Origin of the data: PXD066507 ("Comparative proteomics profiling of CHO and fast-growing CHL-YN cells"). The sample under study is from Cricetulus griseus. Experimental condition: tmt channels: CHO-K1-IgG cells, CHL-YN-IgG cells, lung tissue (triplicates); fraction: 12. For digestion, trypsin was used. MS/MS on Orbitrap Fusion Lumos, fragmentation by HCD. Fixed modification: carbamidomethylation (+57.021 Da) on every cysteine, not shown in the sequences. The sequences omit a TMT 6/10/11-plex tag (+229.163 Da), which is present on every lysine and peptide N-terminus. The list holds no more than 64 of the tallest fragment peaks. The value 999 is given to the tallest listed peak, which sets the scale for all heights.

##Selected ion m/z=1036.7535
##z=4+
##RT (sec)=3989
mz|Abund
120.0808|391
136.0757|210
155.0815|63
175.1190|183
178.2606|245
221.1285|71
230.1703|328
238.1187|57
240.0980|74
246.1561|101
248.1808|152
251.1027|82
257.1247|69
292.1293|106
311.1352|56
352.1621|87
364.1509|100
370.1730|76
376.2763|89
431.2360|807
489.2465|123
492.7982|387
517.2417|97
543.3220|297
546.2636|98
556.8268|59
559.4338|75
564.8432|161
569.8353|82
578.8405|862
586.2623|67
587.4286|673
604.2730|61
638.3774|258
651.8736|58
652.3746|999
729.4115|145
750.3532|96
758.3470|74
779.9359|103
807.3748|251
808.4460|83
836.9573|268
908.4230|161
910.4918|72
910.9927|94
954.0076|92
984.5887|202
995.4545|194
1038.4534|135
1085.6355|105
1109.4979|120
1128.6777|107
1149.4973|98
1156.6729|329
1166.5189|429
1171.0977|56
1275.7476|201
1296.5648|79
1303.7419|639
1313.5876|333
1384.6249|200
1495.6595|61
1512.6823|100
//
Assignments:
ion	m/z
y1 +R	175.12
y2 +A	246.16
y4 +GQ	431.24
y5 +D	546.26
y7 +GF	750.35
y8 +G	807.37
y9 +T	908.42
y10 +S	995.45
y11 +N	1109.50
y12 +G	1166.52
y13 +F	1313.59
y14 +A	1384.62
y15 +Q	1512.68
b1 +K	587.43
b6	984.59
b6 2+	492.80
b7 +T	1085.64
b7 2+	543.32
b8 +A	1156.67
b8 2+	578.84
b9 +F	1303.74
b9 2+	652.37
b11 2+ +PG	729.41
b12 2+ +T	779.94
b13 2+ +G	808.45
b14 2+ +G	836.96
b15 2+ +F	910.49
b16 2+ +S	954.01
b20 2+	1171.10
y12-NH3	1149.50
y13-NH3	1296.56
y15-NH3	1495.66
b8-H2O 2+	569.84
a1	559.43
a8	1128.68
a9	1275.75
int(PG)	155.08
int(QQ)	257.12
int(YQ)	292.13
int(TFD)	364.15
int(PGTGG)	370.17
int(PGTGGF)	517.24
immonium F	120.08
immonium Y	136.08
tag ion	230.17
b15 2+ iso1	910.99
Candidate: KPGAGDTAFPGTGGFSATFDYQQAFGNSTGGFDGQAR [almost certain]
Calculated mass: 4142.9764 Da; Precursor error: +2.0 ppm; Share of listed intensity explained: 85%; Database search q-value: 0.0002